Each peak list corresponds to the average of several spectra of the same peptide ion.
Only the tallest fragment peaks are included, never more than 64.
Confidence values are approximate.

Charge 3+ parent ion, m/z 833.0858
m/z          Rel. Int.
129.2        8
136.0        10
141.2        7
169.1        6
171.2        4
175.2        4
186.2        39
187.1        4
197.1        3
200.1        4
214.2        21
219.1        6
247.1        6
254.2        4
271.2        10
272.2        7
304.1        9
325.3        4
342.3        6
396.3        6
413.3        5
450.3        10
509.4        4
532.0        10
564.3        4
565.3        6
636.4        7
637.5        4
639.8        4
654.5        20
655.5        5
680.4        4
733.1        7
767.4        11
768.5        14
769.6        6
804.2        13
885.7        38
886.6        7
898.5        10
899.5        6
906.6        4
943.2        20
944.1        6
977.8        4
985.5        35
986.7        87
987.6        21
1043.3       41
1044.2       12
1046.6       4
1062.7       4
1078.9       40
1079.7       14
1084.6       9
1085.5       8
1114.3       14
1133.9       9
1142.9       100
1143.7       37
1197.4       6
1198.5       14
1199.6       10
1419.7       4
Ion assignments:
ion	m/z
y1	175.2
y6	654.5
y8	906.6
y9	1062.7
y9^2	532.0
y11^2	639.8
y13^2	733.1
y14^2	768.5
y15^2	804.2
y16^2	885.7
y17^2	943.2
y18^2	986.7
y19^2	1043.3
y20^2	1078.9
y21^2	1114.3
y22^2	1142.9
b2	214.2
b3	271.2
b4	342.3
b5	413.3
y5-H2O	565.3
y6-H2O	636.4
y22-H2O^2	1133.9
b2-NH3	197.1
b4-NH3	325.3
b5-NH3	396.3
b6-NH3	509.4
a2	186.2
imm Y	136.0
y6+i	655.5
Proposed peptide: NVGAALSDYAAGETDRHDAVLVPR (99%)
Mods: none; Chemical formula: C106H169N33O37; Calculated mass: 2496.2357 Da; Matched intensity: 64%; Backbone bonds with an ion: 15 of 23

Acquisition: The specimen is from Zea mays. Note that fragmentation was by HCD. Expect fragment mass errors of up to 0.5 m/z.